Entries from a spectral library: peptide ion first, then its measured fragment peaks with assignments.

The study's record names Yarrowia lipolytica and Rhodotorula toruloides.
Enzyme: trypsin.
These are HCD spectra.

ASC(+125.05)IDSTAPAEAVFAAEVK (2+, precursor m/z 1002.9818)
BEGIN PEAKS
mz[116.8728]=168
mz[125.7305]=229
mz[125.7395]=184
mz[126.8744]=149
mz[128.2041]=145
mz[178.3109]=771
mz[178.3301]=556
mz[184.7602]=207
mz[195.2802]=228
mz[200.3300]=218
mz[201.0683]=1298
mz[246.1791]=282 (y2+)
mz[311.3866]=262
mz[314.1534]=584
mz[316.0960]=450 (internal SC(+125.05))
mz[336.0467]=245
mz[369.1216]=2252 (b3-H2O+)
mz[369.1737]=328 (internal APAE)
mz[387.1314]=721 (b3+)
mz[446.2627]=479 (y4+)
mz[457.1757]=723 (internal C(+125.05)ID)
mz[517.2996]=501 (y5+)
mz[544.2090]=522 (internal SC(+125.05)ID)
mz[589.2930]=273
mz[615.2382]=378 (b5+)
mz[664.3636]=1050 (y6+)
mz[686.3635]=290
mz[740.3029]=287
mz[757.3870]=319
mz[763.4431]=395 (y7+)
mz[767.3093]=392
mz[782.5966]=262
mz[838.3411]=586
mz[856.3539]=456 (b8-H2O+)
mz[874.3680]=446 (b8+)
mz[886.4360]=570
mz[963.4958]=457 (y9+)
mz[1034.5452]=307 (y10+)
mz[1131.6040]=10000 (y11+)
mz[1131.8330]=184
mz[1202.6409]=2686 (y12+)
mz[1303.6902]=1405 (y13+)
mz[1390.7197]=1212 (y14+)
mz[1505.7457]=1974 (y15+)
END PEAKS
Certainty: firm, 99%

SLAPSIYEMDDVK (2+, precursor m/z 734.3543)
BEGIN PEAKS
mz[111.4100]=798
mz[113.4016]=989
mz[114.4087]=670
mz[120.0801]=1367
mz[129.0656]=977
mz[129.1016]=2379 (y1-H2O+)
mz[129.1111]=775
mz[131.4605]=872
mz[136.0747]=2396 (imm(Y))
mz[147.1114]=3040 (y1+)
mz[147.1247]=880
mz[173.1274]=6592 (a2+)
mz[175.1172]=1825
mz[178.3106]=2024
mz[178.3286]=2357
mz[185.0909]=1849 (internal PS)
mz[185.1267]=1658 (internal LA)
mz[186.0858]=3816
mz[201.1222]=5728 (b2+)
mz[214.1541]=1169
mz[246.1805]=1792 (y2+)
mz[254.1487]=2140 (b3-H2O+)
mz[256.1616]=1340
mz[272.1606]=1399 (b3+)
mz[280.1640]=1198
mz[285.1544]=2095
mz[520.1126]=1527
mz[556.3163]=1852
mz[598.7767]=8862 (y10++)
mz[634.2966]=2073 (y11++)
mz[702.1810]=1814
mz[710.3276]=1238
mz[712.4175]=1420
mz[714.7217]=1765
mz[729.4501]=2321
mz[730.8792]=1344
mz[736.3173]=2330 (y6+)
mz[755.4457]=1997
mz[879.4557]=1473
mz[896.4492]=2288
mz[899.3804]=5562 (y7+)
mz[899.9804]=1718
mz[908.4719]=2859
mz[934.5034]=1611
mz[951.3744]=1442
mz[958.0098]=2227
mz[1012.4652]=3145 (y8+)
mz[1069.5023]=2103
mz[1080.5067]=1898
mz[1099.4934]=4111 (y9+)
mz[1147.5955]=1456
mz[1148.5929]=1476
mz[1195.5206]=2097
mz[1196.5446]=10000 (y10+)
mz[1225.5884]=1860
mz[1267.5919]=3093 (y11+)
END PEAKS
Certainty: firm, 99%